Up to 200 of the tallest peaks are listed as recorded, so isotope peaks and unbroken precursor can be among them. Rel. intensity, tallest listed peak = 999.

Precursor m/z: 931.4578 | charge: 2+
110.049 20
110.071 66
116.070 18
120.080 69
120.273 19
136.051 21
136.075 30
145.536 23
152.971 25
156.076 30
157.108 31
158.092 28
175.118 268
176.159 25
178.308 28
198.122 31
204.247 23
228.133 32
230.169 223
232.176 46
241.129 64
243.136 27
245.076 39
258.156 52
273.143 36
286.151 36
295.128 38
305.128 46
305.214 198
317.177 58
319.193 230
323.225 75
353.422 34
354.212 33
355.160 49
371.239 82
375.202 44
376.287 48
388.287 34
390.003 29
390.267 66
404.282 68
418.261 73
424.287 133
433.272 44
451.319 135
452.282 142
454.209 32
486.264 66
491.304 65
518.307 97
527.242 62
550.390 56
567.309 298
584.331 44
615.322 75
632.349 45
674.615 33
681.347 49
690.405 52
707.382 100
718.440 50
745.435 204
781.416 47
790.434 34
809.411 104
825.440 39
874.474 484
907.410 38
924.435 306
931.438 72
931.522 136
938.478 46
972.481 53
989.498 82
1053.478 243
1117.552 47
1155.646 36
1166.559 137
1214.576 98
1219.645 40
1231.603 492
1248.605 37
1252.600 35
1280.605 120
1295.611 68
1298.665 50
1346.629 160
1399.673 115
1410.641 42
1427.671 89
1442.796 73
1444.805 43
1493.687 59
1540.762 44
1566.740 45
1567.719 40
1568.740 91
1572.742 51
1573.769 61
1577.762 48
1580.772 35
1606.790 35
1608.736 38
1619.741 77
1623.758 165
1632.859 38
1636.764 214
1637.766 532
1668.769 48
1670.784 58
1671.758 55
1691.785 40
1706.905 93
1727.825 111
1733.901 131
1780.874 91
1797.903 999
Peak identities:
120.08: F immonium
157.11: y1-H2O
158.09: y1-NH3
175.12: y1
258.16: y2-CH4SO
305.13: y2-NH3
305.21: cleaved tag
371.24: y3-CH4SO
375.20: int LNF
424.29: a1
452.28: b1
518.31: y4-CH4SO
567.31: b2
632.35: y5-CH4SO
681.35: b3
745.44: y6-CH4SO
781.42: a4
809.41: b4
874.47: y7-CH4SO
907.41: b5-NH3
924.44: b5
938.48: y7
989.50: y8-CH4SO
1053.48: b6
1166.56: b7
1231.60: y10-CH4SO
1280.61: b8
1295.61: y10
1346.63: y11-CH4SO
1399.67: a9
1410.64: y11
1427.67: b9
1540.76: b10
Candidate sequences:
1. (+304.21)-FDNQDELNFLM(+15.99)R	99%
PTMs: a TMTpro tag on the N-terminus and oxidation on M11 | Precursor mass error: +0.5 ppm | Bonds covered: 11 of 11 | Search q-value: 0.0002 | Precursor neutral mass: 1860.901 Da | Order not shown by the fragments: none

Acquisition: Organism: Mus musculus. The sample: strain: C57BL/6J; genotype: wild type; mixed in run: ages 6, 15, 24 and 30 months. The protein sample was treated with trypsin for digestion. Which instrument? Orbitrap Fusion Lumos.